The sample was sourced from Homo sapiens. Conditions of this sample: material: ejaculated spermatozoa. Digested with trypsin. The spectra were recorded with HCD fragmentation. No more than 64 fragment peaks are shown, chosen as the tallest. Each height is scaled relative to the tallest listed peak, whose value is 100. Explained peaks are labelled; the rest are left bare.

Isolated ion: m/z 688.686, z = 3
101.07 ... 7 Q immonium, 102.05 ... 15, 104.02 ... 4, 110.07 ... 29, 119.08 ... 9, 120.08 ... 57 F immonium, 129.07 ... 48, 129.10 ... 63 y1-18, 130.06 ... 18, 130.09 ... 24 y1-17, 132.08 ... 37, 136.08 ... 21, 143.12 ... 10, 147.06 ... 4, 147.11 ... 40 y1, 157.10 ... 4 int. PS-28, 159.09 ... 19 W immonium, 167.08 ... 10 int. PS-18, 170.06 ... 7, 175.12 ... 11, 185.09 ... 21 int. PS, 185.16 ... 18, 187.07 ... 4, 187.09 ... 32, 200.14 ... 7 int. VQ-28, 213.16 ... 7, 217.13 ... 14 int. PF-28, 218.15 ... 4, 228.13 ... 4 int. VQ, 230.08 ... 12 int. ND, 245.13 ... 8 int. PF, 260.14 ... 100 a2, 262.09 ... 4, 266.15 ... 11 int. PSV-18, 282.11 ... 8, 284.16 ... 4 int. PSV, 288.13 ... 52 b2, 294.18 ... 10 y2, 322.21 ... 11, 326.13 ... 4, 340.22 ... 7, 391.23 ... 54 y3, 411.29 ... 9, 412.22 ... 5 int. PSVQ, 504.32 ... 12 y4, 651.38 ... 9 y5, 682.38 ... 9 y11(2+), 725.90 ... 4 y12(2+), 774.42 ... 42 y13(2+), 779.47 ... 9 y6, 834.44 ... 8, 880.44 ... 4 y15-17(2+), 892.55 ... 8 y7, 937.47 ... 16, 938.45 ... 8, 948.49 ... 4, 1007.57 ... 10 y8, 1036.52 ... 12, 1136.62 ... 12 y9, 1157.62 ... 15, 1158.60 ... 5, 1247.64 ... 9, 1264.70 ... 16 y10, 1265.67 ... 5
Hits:
#1 TWNDPSVQQ[+0.9840]DIKFLPFK, probability 0.95
Modifications: deamidation on Q9 | Molecular formula: C97H142N22O28 | Calculated monoisotopic mass: 2063.0364 Da | Explained intensity: 62% | Protein match: Endoplasmic reticulum chaperone BiP (HSPA5, P11021) | Protein positions: 102-118 | Species: Homo sapiens